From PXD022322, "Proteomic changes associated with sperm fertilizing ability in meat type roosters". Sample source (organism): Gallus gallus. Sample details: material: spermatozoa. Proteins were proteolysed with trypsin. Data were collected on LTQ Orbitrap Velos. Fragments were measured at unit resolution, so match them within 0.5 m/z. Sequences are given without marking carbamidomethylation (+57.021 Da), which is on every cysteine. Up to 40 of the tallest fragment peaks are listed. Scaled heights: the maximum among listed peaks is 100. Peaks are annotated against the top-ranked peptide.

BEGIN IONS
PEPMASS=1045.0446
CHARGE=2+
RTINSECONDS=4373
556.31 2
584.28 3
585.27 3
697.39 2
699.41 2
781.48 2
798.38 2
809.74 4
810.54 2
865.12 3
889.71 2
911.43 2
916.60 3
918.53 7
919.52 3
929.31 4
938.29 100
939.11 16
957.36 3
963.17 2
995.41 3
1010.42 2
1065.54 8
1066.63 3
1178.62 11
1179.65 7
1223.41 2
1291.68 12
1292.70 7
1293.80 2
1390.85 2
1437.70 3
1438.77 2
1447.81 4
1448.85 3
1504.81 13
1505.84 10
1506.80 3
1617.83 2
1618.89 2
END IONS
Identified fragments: 781.48 (y6); 918.53 (y7); 1065.54 (y8); 1178.62 (y9); 1291.68 (y10); 1447.81 (y12); 1504.81 (y13); 1617.83 (y14); 938.29 (y16++); 995.41 (y17++); 585.27 (b5); 699.41 (b7); 798.38 (b8); 911.43 (b9); 1437.70 (b13); 919.52 (y7 isotope); 1066.63 (y8 isotope); 1179.65 (y9 isotope); 1292.70 (y10 isotope); 1438.77 (b13 isotope); 1448.85 (y12 isotope); 1505.84 (y13 isotope); 1618.89 (y14 isotope)
Candidate: VDPCIGGVILFHETLYQK
Certainty: very strong, 99%
Precursor mass error: +1.6 ppm
Intensity explained: 79%
Bond coverage: 12 of 17
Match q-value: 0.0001
Protein's organism: Gallus gallus
Neutral mass: 2088.075 Da